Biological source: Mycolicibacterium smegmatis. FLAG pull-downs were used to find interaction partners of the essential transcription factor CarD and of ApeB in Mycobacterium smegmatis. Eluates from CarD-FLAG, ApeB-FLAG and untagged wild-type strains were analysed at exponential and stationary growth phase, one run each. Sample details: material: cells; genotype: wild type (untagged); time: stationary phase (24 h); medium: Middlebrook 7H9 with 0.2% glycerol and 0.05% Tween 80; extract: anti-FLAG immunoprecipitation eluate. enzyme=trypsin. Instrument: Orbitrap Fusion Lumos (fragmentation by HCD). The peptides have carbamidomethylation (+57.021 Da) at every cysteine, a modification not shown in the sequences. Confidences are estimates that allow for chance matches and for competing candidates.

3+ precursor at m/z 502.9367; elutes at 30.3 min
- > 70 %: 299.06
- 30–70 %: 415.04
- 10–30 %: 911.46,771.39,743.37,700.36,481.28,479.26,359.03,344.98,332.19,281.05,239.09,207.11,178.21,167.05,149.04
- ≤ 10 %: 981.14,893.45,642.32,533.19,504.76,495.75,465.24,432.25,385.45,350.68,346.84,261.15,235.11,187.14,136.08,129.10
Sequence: EKAGLPPATYFAGGK - 99%
Mods: none
Chemical formula: C70H107N17O20
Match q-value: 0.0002
Protein: Glycerol kinase (glpK, I7FVN6)
Organism: Mycolicibacterium smegmatis
Measured neutral mass: 1505.788 Da
Annotated peaks: y9 (911.46); b5-H2O (481.28); y7 (743.37); y5 (479.26); y4 (332.19); y1-H2O (129.10); y10-H2O++ (495.75); y6 (642.32); y3 (261.15); y9-H2O (893.45); imm. Y (136.08); y10++ (504.76)